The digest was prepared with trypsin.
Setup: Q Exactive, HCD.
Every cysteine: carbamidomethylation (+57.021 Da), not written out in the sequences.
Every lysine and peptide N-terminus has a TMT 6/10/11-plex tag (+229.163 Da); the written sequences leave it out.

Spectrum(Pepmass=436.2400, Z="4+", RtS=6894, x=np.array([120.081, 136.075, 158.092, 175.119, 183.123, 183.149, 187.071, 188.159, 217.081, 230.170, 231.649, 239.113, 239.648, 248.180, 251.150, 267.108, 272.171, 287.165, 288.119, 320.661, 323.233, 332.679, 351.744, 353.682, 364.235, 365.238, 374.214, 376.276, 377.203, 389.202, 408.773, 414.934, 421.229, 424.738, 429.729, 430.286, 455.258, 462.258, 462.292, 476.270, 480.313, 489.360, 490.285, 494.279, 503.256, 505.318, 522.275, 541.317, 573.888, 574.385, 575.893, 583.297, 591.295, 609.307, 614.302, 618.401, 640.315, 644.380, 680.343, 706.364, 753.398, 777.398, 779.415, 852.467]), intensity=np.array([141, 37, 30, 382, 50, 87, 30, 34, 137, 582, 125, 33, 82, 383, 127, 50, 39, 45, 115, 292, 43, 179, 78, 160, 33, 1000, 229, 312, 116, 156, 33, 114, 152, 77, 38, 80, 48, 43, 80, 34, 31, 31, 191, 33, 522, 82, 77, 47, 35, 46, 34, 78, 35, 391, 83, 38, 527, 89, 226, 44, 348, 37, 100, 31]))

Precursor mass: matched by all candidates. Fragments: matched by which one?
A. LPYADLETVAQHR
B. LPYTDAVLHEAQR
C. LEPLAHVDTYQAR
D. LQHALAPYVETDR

The peptide is LPYTDAVLHEAQR (B). Matched b and y ions: 1 for A, 9 for B, 2 for C and 1 for D.

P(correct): 99%
Explained peaks: [(136.08, "imm. Y"), (158.09, "y1-NH3"), (175.12, "y1"), (230.17, "whole tag"), (288.12, "int(TDA)"), (320.66, "y5++"), (374.21, "y3"), (377.20, "y6++"), (462.26, "y8++"), (503.26, "y4"), (640.32, "y5"), (753.40, "y6"), (852.47, "y7")]